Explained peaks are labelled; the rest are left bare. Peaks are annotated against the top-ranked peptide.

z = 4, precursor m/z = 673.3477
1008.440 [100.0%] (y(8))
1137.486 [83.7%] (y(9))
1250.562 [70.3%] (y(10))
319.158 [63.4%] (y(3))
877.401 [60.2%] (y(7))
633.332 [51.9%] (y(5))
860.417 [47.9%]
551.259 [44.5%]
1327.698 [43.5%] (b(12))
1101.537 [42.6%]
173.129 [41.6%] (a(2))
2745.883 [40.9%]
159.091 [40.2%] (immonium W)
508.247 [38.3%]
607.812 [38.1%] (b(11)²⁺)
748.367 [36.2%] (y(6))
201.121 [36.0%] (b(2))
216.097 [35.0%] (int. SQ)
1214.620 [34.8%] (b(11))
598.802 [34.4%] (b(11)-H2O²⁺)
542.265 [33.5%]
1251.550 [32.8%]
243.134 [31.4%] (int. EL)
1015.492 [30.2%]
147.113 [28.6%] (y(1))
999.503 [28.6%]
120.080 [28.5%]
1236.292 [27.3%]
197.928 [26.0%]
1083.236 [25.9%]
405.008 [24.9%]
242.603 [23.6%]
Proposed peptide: ISQLTRMGPTELLIEMEDWKGDK (0.99)
Formula: C117H192N30O38S2
Bond coverage: 11 of 22

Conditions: The sample was prepared from Homo sapiens. Recorded for this sample: material: L-PRF conditioned medium; extract: conditioned medium, 3 kDa ultrafiltration. Digestion was done with trypsin. For these measurements the instrument was LTQ Orbitrap Elite and fragmentation was done by HCD.